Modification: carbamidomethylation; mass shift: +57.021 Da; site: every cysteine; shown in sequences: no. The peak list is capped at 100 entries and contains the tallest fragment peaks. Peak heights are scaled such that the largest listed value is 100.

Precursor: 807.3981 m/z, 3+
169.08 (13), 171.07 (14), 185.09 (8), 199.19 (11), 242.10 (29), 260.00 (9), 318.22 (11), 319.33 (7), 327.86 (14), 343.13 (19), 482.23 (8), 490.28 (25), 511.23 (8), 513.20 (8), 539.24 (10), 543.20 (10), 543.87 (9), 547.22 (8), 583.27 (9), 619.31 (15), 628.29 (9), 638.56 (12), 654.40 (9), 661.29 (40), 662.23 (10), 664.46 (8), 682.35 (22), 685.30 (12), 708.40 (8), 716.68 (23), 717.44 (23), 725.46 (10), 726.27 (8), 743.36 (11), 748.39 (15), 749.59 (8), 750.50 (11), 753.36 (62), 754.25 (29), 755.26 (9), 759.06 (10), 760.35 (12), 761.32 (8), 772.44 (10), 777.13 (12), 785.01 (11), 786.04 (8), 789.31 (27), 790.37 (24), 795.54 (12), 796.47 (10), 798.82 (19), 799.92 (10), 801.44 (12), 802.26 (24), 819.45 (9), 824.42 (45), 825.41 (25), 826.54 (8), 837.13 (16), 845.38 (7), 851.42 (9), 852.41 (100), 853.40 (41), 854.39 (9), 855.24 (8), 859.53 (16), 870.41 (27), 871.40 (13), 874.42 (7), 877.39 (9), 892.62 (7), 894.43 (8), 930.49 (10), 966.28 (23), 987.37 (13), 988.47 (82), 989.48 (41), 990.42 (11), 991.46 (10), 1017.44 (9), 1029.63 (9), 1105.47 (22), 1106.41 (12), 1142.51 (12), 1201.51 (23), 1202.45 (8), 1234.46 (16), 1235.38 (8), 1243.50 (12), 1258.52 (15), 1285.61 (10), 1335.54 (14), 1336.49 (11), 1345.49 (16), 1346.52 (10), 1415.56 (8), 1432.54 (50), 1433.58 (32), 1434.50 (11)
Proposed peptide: ADR[Label:13C(6)15N(4)]ETVAVK[Label:13C(6)15N(2)]PTENNEEEFTSK[Label:13C(6)15N(2)]
Reliability: 99%
Modified residues: a heavy SILAC label on R3, a heavy SILAC label on K9 and a heavy SILAC label on K21
Calculated mass: 2419.1713 Da
Mass error: +0.5 ppm
Explained intensity: 51%
Bond coverage: 16 of 20
Source protein: Eukaryotic translation initiation factor 5B (EIF5B, O60841)
Location: 74-94
Species: Homo sapiens
Observed mass: 2419.172 Da
Residues the ladder does not order: A1-E4, S20-K21
Interpreted peaks: y2 (242.10) | y3 (343.13) | y4 (490.28) | y5 (619.31) | y6 (748.39) | y7 (877.39) | y8 (991.46) | y9 (1105.47) | y10 (1234.46) | y11 (1335.54) | y12 (1432.54) | y13^2 (785.01) | y15^2 (870.41) | b4 (482.23) | b5 (583.27) | b6 (682.35) | b7 (753.36) | b8 (852.41) | b9 (988.47) | b10^2 (543.20) | b14^2 (772.44) | b15^2 (837.13) | b17^2 (966.28) | y12-NH3 (1415.56) | b16-H2O^2 (892.62) | a8 (824.42) | parent-H2O^3 (801.44) | b7 M+1 (754.25) | b8 M+1 (853.40) | b9 M+1 (989.48) | y9 M+1 (1106.41) | y10 M+1 (1235.38) | y11 M+1 (1336.49) | y12 M+1 (1433.58)

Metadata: Sample organism: Homo sapiens. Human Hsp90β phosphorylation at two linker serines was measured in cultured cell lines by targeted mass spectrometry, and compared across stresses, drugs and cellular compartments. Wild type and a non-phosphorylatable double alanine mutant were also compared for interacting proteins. Instrument for these spectra: Orbitrap Fusion. Low-resolution MS/MS; allow 0.5 m/z on fragment masses.